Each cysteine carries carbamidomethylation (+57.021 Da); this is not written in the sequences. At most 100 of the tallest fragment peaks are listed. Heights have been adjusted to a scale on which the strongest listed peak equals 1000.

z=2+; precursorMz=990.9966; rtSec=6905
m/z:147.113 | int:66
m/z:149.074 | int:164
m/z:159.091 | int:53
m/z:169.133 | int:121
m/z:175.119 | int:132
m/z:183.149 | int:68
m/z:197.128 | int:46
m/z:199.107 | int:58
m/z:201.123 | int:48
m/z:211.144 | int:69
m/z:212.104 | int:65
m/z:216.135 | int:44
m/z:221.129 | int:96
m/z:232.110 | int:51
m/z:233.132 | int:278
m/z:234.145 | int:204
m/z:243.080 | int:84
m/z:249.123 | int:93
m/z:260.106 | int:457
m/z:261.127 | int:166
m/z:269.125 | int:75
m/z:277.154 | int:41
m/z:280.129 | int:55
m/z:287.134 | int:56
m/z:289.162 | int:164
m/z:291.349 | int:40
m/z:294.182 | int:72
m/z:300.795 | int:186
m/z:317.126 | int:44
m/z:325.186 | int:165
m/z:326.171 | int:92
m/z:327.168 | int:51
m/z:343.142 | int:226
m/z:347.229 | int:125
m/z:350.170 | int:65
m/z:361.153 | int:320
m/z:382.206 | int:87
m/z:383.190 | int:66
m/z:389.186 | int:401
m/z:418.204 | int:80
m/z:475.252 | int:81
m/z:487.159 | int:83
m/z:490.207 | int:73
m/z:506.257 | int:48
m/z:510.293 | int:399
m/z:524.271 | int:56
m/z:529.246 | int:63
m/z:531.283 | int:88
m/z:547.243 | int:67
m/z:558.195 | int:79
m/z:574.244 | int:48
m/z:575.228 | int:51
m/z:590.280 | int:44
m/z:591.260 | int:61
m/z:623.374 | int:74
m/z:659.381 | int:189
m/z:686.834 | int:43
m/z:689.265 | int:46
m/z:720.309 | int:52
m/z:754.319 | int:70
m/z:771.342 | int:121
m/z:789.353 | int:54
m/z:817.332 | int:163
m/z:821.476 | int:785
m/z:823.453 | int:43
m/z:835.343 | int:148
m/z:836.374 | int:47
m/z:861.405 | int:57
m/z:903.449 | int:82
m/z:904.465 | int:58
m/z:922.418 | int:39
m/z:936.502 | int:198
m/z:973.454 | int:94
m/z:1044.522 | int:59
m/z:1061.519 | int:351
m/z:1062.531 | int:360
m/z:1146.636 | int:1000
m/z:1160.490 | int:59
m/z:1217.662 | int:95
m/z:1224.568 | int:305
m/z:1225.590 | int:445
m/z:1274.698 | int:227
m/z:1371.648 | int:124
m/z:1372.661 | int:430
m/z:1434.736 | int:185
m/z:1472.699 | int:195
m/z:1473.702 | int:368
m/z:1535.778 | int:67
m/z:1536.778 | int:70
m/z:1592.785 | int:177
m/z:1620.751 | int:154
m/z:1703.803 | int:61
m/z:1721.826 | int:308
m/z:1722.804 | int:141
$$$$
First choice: M[Oxidation]LQGTCGAPIDPTIYLSK
How sure: high, 99%
Mods: oxidation on M1 | Chemical formula: C86H141N21O28S2 | Monoisotopic mass: 1979.9696 Da | Error: +4.5 ppm | Backbone bonds with an ion: 13 of 17 | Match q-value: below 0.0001 | Precursor neutral mass: 1979.979 Da | Residues the ladder does not order: M1-L2, G7-A8, P9-I10, P12-T13
Assigned peaks:
- 147.113: y1
- 197.128: b2-CH4SO
- 216.135: y2-H2O
- 233.132: a2
- 234.145: y2
- 261.127: b2
- 269.125: QGT-H2O internal
- 287.134: QGT internal
- 325.186: b3-CH4SO
- 326.171: PID internal
- 347.229: y3
- 382.206: b4-CH4SO
- 389.186: b3
- 475.252: PTIY internal
- 510.293: y4
- 524.271: PIDPT internal
- 529.246: b5-H2O
- 623.374: y5
- 771.342: b8-CH4SO
- 817.332: b8-H2O
- 821.476: y7
- 835.343: b8
- 936.502: y8
- 1146.636: y10
- 1274.698: y12
- 1434.736: y13
- 1535.778: y14
- 1536.778: y14 iso1
- 1592.785: y15

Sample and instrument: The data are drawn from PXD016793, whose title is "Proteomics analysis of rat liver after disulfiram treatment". The sample was prepared from Rattus norvegicus. The peptides result from digestion with trypsin. Mass spectrometer Q Exactive, fragmentation HCD.